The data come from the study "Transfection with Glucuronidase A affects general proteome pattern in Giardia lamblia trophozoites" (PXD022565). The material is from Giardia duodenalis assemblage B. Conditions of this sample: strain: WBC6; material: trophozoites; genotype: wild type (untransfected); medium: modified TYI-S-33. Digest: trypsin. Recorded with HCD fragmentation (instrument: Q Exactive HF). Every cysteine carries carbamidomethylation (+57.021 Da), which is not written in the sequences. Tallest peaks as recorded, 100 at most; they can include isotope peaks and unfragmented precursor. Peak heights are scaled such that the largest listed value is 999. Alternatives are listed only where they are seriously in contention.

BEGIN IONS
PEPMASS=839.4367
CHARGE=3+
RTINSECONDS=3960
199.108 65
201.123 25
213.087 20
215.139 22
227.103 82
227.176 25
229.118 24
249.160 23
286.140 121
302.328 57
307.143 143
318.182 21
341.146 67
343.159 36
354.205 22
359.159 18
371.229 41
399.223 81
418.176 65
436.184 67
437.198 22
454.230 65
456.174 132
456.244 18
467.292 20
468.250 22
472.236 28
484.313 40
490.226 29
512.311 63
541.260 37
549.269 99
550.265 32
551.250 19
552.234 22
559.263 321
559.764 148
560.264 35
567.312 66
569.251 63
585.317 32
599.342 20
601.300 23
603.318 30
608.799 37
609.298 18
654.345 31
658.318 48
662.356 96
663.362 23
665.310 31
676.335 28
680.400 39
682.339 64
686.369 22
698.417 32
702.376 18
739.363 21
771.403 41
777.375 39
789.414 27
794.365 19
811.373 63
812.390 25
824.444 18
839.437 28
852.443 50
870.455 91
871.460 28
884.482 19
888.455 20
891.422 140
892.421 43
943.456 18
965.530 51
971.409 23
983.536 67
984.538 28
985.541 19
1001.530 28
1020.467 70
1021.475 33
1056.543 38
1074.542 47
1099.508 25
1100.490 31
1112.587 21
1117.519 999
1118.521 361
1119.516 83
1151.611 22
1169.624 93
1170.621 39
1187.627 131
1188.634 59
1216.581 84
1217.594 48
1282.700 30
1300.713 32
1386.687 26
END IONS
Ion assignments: 307.143 (y2); 436.184 (y3); 549.269 (y4); 662.356 (y5); 777.375 (y6); 891.422 (y7); 1020.467 (y8); 1117.519 (y9); 559.263 (y9^2); 1216.581 (y10); 608.799 (y10^2); 1386.687 (y12); 286.140 (b3); 399.223 (b4); 512.311 (b5); 599.342 (b6); 698.417 (b7); 870.455 (b9); 983.536 (b10); 1187.627 (b12); 1300.713 (b13); 418.176 (y3-18); 1099.508 (y9-18); 1100.490 (y9-17); 550.265 (y9-18^2); 680.400 (b7-18); 852.443 (b9-18); 965.530 (b10-18); 1112.587 (b11-18); 1169.624 (b12-18); 1282.700 (b13-18); 371.229 (a4); 484.313 (a5); 839.437 (parent^3); 199.108 (int. PE-28); 201.123 (int. LS); 227.103 (int. PE); 227.176 (int. LL); 229.118 (int. DL); 318.182 (int. IFG); 341.146 (int. PEN); 343.159 (int. NDL); 359.159 (int. SVGD); 456.174 (int. PEND); 456.244 (int. NDLL); 682.339 (int. PENDLL); 559.764 (y9^2 isotope); 560.264 (y9^2 2nd isotope); 609.298 (y10^2 isotope); 663.362 (y5 isotope); 871.460 (b9 isotope); 892.421 (y7 isotope); 984.538 (b10 isotope); 985.541 (b10 2nd isotope); 1021.475 (y8 isotope); 1118.521 (y9 isotope); 1119.516 (y9 2nd isotope); 1170.621 (b12-18 isotope); 1188.634 (b12 isotope); 1217.594 (y10 isotope)
Proposed peptides:
* LGDLLSVGDIFGIVPENDLLECK (confidence 99%)
Calculated monoisotopic mass: 2515.2880 Da; Precursor mass error: +0.1 ppm; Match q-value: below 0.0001; Residues the ladder does not order: L1-D3, G8-D9, C22-K23